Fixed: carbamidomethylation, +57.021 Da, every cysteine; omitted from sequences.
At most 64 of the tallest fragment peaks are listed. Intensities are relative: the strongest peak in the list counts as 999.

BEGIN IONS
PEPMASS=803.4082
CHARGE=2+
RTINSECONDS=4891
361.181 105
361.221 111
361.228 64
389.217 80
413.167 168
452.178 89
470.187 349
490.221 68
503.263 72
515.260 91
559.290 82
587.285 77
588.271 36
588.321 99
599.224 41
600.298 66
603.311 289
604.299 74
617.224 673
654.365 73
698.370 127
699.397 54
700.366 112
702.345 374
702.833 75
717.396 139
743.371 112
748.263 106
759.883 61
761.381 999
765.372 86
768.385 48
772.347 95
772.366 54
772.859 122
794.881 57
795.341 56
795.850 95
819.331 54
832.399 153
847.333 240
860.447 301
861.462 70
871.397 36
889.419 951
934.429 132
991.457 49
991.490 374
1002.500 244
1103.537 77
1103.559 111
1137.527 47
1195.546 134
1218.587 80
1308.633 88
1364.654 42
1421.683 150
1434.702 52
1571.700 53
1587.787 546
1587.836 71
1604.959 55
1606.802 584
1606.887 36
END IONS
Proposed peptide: ALGFNTIGEDLNWR (0.99)
Mods: none; Calculated monoisotopic mass: 1604.7947 Da; Error: +4.4 ppm; Explained intensity: 29%; Backbone bonds with an ion: 8 of 13; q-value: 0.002; Termini: one end was not made by the enzyme
What each peak is: 361.221 [a4+] | 389.217 [b4+] | 503.263 [b5+] | 587.285 [b6-NH3+] | 588.321 [y4+] | 600.298 [y10-H2O++] | 604.299 [b6+] | 700.366 [b7-NH3+] | 702.345 [y12-H2O++] | 702.833 [y12-NH3++] | 717.396 [b7+] | 794.881 [prec-NH3++] | 832.399 [y6+] | 871.397 [y7-H2O+] | 889.419 [y7+] | 1002.500 [y8+] | 1103.537 [y9+] | 1364.654 [y11+] | 1421.683 [y12+]

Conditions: Proteins were proteolysed with trypsin. Instrument | timsTOF HT.